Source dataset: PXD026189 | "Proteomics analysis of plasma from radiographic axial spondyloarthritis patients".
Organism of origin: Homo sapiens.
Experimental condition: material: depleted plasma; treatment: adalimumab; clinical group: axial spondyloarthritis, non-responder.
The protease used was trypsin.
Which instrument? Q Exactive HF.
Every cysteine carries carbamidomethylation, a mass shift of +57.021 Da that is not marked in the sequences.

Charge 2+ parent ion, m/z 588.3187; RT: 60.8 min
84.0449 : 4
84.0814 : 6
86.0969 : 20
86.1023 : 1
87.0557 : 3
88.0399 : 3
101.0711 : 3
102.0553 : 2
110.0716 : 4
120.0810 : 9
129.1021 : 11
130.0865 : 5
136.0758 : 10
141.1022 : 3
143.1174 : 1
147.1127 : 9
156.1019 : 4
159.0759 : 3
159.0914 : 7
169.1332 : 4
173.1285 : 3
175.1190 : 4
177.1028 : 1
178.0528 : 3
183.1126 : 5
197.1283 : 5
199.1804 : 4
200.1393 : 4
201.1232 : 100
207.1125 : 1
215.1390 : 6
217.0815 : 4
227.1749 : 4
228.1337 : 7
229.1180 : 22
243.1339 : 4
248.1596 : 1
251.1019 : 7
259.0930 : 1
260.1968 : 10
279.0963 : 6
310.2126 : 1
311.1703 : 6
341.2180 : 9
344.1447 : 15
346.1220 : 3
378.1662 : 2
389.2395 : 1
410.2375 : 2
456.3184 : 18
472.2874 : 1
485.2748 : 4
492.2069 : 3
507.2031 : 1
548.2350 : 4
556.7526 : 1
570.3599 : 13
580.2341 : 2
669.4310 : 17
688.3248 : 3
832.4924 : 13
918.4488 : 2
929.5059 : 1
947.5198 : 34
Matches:
1) DIN(+0.98)YVNPVIK (99%)
Modifications: deamidation on N3 | Formula: C54H86N12O17 | Theoretical neutral mass: 1174.6234 Da | Error: -0.5 ppm | Intensity explained: 73% | Bond coverage: 7 of 9 | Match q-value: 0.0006 | Species: Homo sapiens | Precursor neutral mass: 1174.623 Da
Assigned peaks: 147.1127 (y1), 260.1968 (y2), 456.3184 (y4), 570.3599 (y5), 669.4310 (y6), 832.4924 (y7), 947.5198 (y8), 229.1180 (b2), 344.1447 (b3), 507.2031 (b4), 129.1021 (y1-H2O), 130.0865 (y1-NH3), 88.0399 (a1), 201.1232 (a2), 169.1332 (int PV-CO), 197.1283 (int PV), 251.1019 (int N(+0.98)Y-CO), 279.0963 (int N(+0.98)Y), 310.2126 (int PVI), 311.1703 (int VNP), 378.1662 (int N(+0.98)YV), 410.2375 (int VNPV), 492.2069 (int N(+0.98)YVN), 84.0814 (imm K-NH3), 86.0969 (imm L/I), 87.0557 (imm N), 136.0758 (imm Y)